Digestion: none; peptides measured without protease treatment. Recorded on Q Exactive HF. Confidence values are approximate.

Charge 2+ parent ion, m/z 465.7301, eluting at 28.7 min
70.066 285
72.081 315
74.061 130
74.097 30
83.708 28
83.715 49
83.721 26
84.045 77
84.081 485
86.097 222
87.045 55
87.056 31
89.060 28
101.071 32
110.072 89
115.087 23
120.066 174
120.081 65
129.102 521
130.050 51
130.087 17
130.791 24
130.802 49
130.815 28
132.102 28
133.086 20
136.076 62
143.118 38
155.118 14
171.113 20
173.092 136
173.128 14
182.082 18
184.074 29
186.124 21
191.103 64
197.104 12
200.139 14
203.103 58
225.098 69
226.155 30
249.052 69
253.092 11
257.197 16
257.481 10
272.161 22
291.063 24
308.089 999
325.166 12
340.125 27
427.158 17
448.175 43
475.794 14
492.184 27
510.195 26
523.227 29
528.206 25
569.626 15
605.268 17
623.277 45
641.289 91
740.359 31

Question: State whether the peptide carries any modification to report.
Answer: No, there is none to report.

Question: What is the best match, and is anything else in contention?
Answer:
1. SHDSTLVAT | 99%

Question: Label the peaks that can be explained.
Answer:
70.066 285 unassigned
72.081 315 imm V
74.061 130 imm T
74.097 30 unassigned
83.708 28 unassigned
83.715 49 unassigned
83.721 26 unassigned
84.045 77 unassigned
84.081 485 unassigned
86.097 222 imm L/I
87.045 55 unassigned
87.056 31 unassigned
89.060 28 unassigned
101.071 32 unassigned
110.072 89 imm H
115.087 23 unassigned
120.066 174 y1
120.081 65 unassigned
129.102 521 unassigned
130.050 51 unassigned
130.087 17 unassigned
130.791 24 unassigned
130.802 49 unassigned
130.815 28 unassigned
132.102 28 unassigned
133.086 20 unassigned
136.076 62 unassigned
143.118 38 unassigned
155.118 14 unassigned
171.113 20 unassigned
173.092 136 y2-H2O
173.128 14 unassigned
182.082 18 unassigned
184.074 29 unassigned
186.124 21 unassigned
191.103 64 y2
197.104 12 a2
200.139 14 unassigned
203.103 58 unassigned
225.098 69 b2
226.155 30 unassigned
249.052 69 unassigned
253.092 11 unassigned
257.197 16 unassigned
257.481 10 unassigned
272.161 22 y3-H2O
291.063 24 unassigned
308.089 999 unassigned
325.166 12 unassigned
340.125 27 b3
427.158 17 b4
448.175 43 unassigned
475.794 14 unassigned
492.184 27 unassigned
510.195 26 b5-H2O
523.227 29 unassigned
528.206 25 b5
569.626 15 unassigned
605.268 17 unassigned
623.277 45 b6-H2O
641.289 91 b6
740.359 31 b7

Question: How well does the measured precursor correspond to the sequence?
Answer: Theoretical m/z 465.7300; mass error +0.2 ppm.

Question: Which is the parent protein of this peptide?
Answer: Angio-associated migratory cell protein (AAMP, Q13685), residues 143 to 151.

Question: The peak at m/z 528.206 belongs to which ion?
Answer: At m/z 528.206 the ion is b5, which denotes the first 5 residues (SHDST), charge 1+.